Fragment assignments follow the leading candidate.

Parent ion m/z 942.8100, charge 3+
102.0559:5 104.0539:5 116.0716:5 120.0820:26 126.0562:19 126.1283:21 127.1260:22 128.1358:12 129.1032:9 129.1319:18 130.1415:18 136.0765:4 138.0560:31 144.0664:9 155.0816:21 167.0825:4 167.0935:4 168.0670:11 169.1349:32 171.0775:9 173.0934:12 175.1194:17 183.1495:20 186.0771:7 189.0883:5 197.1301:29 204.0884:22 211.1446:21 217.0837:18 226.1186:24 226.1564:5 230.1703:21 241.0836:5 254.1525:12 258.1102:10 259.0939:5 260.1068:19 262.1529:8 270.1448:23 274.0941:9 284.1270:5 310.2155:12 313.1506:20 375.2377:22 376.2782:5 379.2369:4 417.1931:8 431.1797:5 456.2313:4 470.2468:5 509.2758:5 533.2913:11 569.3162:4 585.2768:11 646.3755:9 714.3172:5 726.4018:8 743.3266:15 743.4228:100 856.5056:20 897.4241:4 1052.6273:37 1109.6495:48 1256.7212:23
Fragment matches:
175.12  y1
533.29  y4
646.38  y5
743.42  y6
856.51  y7
1052.63  y9
1109.65  y10
1256.72  y11
217.08  b2
431.18  b4
743.33  b7
417.19  y3-NH3
726.40  y6-NH3
189.09  a2
254.15  GPV internal
310.22  PVL internal
313.15  PQS internal
456.23  PVMQ internal
470.25  PIVC(cam) internal
509.28  PQSPV internal
569.32  PIVC(cam)V internal
714.32  PVMQEE internal
102.06  imm E
104.05  imm M
120.08  imm F
Sequence: TDVDPQSPVMQEEIFGPVLPIVC(cam)VR at M+1
How sure: 80%
Other possibilities: TDVDPQSPVMQ(deam)EEIFGPVLPIVC(cam)VR 10%
Deamidation and a 13C precursor both add about 1 Da.
From protein: Aldehyde dehydrogenase, dimeric NADP-preferring (ALDH3A1, P30838); Protein's organism: Homo sapiens

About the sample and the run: The sample under study is from Homo sapiens. Sample details: material: induced sputum supernatant. Fragmentation type: HCD.